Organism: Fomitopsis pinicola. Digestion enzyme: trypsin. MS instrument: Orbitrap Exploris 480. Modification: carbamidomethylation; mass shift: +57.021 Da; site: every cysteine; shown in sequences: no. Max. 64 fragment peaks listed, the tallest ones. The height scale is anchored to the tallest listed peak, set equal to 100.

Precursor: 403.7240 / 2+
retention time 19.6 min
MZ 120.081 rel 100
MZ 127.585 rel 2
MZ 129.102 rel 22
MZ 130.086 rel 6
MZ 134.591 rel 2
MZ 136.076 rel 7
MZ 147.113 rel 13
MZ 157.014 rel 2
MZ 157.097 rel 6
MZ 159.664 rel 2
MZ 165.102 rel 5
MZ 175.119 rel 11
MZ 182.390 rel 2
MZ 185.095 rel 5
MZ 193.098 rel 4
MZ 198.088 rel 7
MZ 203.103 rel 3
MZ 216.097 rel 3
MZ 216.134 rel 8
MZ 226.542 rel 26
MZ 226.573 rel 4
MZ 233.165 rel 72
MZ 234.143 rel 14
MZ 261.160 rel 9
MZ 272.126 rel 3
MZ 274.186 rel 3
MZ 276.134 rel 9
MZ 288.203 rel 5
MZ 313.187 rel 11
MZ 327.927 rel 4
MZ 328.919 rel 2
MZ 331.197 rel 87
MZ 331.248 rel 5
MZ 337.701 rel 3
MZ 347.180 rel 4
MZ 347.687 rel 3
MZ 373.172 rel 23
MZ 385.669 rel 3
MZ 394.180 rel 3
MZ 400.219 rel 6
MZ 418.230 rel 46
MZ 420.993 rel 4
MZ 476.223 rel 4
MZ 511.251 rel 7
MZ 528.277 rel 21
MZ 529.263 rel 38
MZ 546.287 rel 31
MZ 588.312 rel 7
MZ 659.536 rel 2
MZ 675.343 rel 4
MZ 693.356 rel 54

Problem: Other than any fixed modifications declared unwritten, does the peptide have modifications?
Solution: None to report.

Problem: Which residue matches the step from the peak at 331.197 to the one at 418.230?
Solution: For a gap of 87.033, the match is serine (S), with residue mass 87.032.

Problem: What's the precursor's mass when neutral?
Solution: The m/z less the proton mass (1.00728), all multiplied by 2, is 805.433 Da.

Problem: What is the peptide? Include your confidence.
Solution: LFQSPSK
P(correct): 99%
Close rivals: none found

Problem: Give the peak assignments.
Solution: 120.08 immonium F, 129.10 y1-H2O, 130.09 y1-NH3, 147.11 y1, 198.09 int QS-H2O, 216.10 int QS, 216.13 y2-H2O, 233.17 a2, 234.14 y2, 261.16 b2, 272.13 int SPS, 276.13 int FQ, 313.19 y3-H2O, 331.20 y3, 347.18 y6++, 400.22 y4-H2O, 418.23 y4, 528.28 y5-H2O, 529.26 y5-NH3, 546.29 y5, 675.34 y6-H2O, 693.36 y6

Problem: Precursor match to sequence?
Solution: m/z calculated: 403.7240. Resulting error: +0.1 ppm.

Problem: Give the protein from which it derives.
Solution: Glycerol dehydrogenase (DAEQUDRAFT_733263, A0A165L5K8, Daedalea quercina), residues 11 to 17; the same sequence is also encoded elsewhere (other genes: 1).